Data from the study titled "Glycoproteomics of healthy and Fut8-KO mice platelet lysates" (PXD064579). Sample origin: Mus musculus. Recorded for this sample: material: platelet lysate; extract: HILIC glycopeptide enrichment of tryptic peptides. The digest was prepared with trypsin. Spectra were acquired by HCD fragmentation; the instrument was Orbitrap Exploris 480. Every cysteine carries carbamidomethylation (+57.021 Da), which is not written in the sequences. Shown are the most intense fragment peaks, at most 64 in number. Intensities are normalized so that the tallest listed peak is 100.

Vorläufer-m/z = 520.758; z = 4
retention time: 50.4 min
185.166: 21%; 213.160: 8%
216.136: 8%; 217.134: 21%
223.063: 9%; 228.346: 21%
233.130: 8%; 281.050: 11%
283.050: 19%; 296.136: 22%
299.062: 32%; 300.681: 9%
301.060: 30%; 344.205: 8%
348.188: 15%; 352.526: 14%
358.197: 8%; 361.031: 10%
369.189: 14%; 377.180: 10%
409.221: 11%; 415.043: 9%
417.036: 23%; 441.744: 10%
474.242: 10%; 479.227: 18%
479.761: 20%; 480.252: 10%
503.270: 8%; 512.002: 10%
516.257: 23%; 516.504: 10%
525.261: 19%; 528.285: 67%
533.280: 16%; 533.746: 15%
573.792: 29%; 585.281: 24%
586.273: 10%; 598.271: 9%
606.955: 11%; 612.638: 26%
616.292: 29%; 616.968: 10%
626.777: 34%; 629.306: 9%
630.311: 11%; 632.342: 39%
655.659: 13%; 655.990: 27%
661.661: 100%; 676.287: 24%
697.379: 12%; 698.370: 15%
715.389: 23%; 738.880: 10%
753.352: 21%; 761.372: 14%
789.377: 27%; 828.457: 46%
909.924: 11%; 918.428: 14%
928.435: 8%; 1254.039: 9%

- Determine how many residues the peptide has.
  A total of 19 residues.

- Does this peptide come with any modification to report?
  No reportable modification.

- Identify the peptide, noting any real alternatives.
  PFNRLSIGEGQQHHMGGSK, secure, 99%

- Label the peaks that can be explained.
  348.19 (y4), 479.23 (y5), 616.29 (y6), 753.35 (y7), 377.18 (y7^2+), 533.75 (y10^2+), 598.27 (y11^2+), 626.78 (y12^2+), 612.64 (y17^3+), 661.66 (y18^3+), 715.39 (b6), 358.20 (b6^2+), 216.14 (y2-18), 909.92 (y17-17^2+), 697.38 (b6-18), 698.37 (b6-17), 217.13 (a2), 516.26 (parent-18^4+), 516.50 (parent-17^4+)